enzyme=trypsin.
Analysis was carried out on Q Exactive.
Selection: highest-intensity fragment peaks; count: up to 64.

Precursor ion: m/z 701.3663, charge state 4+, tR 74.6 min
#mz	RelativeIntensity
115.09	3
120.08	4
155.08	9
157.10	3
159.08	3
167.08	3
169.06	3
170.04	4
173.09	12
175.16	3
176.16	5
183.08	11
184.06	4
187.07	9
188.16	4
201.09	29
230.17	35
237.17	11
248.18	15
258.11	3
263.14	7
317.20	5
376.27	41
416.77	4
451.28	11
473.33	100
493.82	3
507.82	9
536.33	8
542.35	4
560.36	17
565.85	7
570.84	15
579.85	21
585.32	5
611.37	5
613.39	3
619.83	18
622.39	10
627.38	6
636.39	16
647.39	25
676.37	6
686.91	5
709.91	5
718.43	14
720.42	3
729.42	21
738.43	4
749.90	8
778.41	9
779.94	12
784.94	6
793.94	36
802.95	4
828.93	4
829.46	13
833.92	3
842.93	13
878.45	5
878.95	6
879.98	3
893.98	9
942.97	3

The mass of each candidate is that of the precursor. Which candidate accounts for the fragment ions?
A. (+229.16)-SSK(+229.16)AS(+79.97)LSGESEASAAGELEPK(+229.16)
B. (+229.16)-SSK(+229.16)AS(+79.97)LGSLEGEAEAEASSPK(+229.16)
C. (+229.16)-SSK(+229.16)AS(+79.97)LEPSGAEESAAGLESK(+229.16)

Answer: B
How many b and y ions does each candidate match? 5 for A, 14 for B and 3 for C.

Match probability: 0.90
Close rivals: (+229.16)-SS(+79.97)K(+229.16)ASLGSLEGEAEAEASSPK(+229.16) 0.05
Peak annotations under the best match: [(473.33, "y2"), (376.27, "y1"), (793.94, "b12-H3PO4 2+"), (230.17, "intact tag"), (201.09, "EA internal"), (647.39, "y4"), (729.42, "b11-H3PO4 2+"), (579.85, "b8-H3PO4 2+"), (619.83, "b8-H2O 2+"), (560.36, "y3"), (636.39, "b9-H3PO4 2+"), (718.43, "y5"), (842.93, "b12 2+"), (829.46, "y6-H2O"), (173.09, "EA-CO internal"), (451.28, "b5-H3PO4 2+"), (237.17, "y2 2+"), (183.08, "EA-H2O internal"), (507.82, "b6-H3PO4 2+"), (893.98, "b14-H3PO4 2+"), (778.41, "b11 2+"), (187.07, "EG internal"), (749.90, "b10 2+"), (536.33, "b7-H3PO4 2+"), (878.95, "b13 2+ 13C"), (676.37, "b9-H2O 2+"), (317.20, "b1"), (878.45, "b13 2+"), (585.32, "b7 2+"), (416.77, "b4 2+"), (542.35, "y3-H2O"), (258.11, "GEA internal"), (833.92, "b12-H2O 2+"), (159.08, "AS internal"), (169.06, "EG-H2O internal"), (942.97, "b14 2+")]